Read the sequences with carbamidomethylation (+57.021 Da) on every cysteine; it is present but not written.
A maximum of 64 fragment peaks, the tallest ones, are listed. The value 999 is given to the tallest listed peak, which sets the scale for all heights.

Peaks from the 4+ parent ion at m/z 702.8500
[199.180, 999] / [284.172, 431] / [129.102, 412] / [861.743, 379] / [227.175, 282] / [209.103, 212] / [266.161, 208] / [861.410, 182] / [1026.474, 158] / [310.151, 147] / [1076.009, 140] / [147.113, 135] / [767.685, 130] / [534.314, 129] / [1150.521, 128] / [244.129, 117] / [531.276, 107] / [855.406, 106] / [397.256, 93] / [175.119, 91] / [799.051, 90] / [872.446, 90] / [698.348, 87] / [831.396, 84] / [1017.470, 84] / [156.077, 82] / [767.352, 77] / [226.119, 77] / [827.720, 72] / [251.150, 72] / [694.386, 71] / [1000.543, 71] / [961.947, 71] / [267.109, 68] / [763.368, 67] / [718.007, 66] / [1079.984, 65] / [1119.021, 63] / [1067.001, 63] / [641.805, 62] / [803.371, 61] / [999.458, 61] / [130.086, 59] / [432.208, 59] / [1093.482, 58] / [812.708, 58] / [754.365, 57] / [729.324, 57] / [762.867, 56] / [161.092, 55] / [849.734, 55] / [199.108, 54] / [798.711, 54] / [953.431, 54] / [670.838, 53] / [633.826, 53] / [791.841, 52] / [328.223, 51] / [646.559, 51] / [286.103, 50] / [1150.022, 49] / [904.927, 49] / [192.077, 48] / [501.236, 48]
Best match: LITSDKVENFHEEHEKNSHHIHK
Assignment confidence: 0.99
Theoretical neutral mass: 2807.3739 Da; Error: -1.1 ppm; Share of listed intensity explained: 67%; Cleavages seen: 16 of 22; Taxon: Homo sapiens; Stretches of unproven order: D5-K6, N9-F10, H14-E15, N17-H19
Ion assignments: 147.113 [y1], 284.172 [y2], 397.256 [y3], 534.314 [y4], 872.446 [y7], 633.826 [y10^2], 698.348 [y11^2], 762.867 [y12^2], 831.396 [y13^2], 961.947 [y15^2], 1026.474 [y16^2], 1076.009 [y17^2], 798.711 [y19^3], 827.720 [y20^3], 861.410 [y21^3], 227.175 [b2], 328.223 [b3], 904.927 [b15^2], 129.102 [y1-H2O], 130.086 [y1-NH3], 266.161 [y2-H2O], 953.431 [y15-NH3^2], 1067.001 [y17-H2O^2], 763.368 [b13-NH3^2], 1017.470 [b17-NH3^2], 199.180 [a2], 244.129 [internal DK], 251.150 [internal HI], 267.109 [internal HE], 432.208 [internal TSDK], 799.051 [y19^3 iso1], 861.743 [y21^3 iso1]

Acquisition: The biological material was derived from Homo sapiens. Conditions of this sample: clinical group: histologically normal; time: adult; material: natural killer cells; extract: basic reversed-phase peptide fractionation; method: basic reversed-phase fractionation, LTQ Orbitrap Elite; fraction: 27. Proteins were digested with trypsin. The technique used to fragment the peptides was HCD.